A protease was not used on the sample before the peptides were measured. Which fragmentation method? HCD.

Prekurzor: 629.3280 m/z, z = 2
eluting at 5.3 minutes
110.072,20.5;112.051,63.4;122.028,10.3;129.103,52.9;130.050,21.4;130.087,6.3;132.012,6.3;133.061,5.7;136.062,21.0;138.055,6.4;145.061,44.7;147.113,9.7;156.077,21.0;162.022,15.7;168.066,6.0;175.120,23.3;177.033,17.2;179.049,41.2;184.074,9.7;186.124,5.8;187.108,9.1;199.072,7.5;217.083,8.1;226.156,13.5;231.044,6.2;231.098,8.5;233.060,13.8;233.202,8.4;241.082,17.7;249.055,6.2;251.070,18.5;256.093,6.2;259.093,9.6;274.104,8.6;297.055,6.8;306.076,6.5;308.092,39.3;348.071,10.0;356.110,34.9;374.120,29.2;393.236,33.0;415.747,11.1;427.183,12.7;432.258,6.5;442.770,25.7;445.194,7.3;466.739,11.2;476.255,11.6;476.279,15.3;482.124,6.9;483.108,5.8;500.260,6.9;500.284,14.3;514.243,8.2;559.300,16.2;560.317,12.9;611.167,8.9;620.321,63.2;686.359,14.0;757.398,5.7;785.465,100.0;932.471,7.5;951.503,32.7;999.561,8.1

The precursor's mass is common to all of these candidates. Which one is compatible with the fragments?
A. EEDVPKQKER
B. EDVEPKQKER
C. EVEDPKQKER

The answer is A, EEDVPKQKER.

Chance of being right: 99%
Labelled peaks:
mz,ion
175.120,y_1 +R
432.258,y_3 +KE
560.317,y_4 +Q
785.465,y_6 +PK
393.236,y_6++
442.770,y_7++ +V
999.561,y_8 +D
500.284,y_8++
259.093,b_2 +EE
374.120,b_3 +D
241.082,b_2-H2O
356.110,b_3-H2O
231.098,a_2
620.321,prec-H2O++